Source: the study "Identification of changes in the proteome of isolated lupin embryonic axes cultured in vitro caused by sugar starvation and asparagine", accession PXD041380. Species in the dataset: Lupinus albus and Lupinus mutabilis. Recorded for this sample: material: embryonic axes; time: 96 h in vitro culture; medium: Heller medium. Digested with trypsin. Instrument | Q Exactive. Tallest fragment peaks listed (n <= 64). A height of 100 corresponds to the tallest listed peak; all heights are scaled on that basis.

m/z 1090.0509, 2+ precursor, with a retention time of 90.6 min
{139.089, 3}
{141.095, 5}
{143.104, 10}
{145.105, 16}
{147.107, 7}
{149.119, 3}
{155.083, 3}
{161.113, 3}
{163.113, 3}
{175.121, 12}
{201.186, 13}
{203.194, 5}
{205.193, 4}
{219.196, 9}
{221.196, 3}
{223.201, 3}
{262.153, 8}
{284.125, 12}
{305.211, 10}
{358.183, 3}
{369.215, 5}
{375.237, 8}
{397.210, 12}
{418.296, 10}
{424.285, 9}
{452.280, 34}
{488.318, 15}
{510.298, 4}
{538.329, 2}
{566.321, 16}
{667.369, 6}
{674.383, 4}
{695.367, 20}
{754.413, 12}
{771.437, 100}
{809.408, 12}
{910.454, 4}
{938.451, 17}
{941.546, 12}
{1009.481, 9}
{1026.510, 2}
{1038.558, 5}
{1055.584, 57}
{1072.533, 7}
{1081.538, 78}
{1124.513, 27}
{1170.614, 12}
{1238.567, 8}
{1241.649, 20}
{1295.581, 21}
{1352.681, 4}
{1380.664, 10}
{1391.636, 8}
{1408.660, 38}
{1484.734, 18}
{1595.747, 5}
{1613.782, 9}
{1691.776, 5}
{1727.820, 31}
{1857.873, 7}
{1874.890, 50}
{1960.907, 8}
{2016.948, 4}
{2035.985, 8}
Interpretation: (+304.21)-FNENEADNGIPGEIISR, probability 99%
Elemental formula: C86[13C]7H147N26[15N]O33
Monoisotopic mass: 2178.0860 Da
Bond coverage: 15 of 16
From protein: Urease (Lalb_Chr19g0126761, A0A6A4NN80)
Stretches of unproven order: G12-E13
Fragment ions:
155.083,PG internal
175.121,y1
262.153,y2
284.125,PGE internal
305.211,whole tag
375.237,y3
397.210,IPGE internal
424.285,a1
452.280,b1
488.318,y4
538.329,a2
566.321,b2
667.369,a3
674.383,y6
695.367,b3
754.413,y7-NH3
771.437,y7
809.408,b4
910.454,a5
938.451,b5
941.546,y9
1009.481,b6
1038.558,y10-NH3
1055.584,y10
1081.538,precursor-NH3²⁺
1124.513,b7
1170.614,y11
1238.567,b8
1241.649,y12
1295.581,b9
1352.681,y13-H2O
1380.664,a10
1391.636,b10-NH3
1408.660,b10
1484.734,y14
1595.747,y15-H2O
1613.782,y15
1691.776,b13
1727.820,y16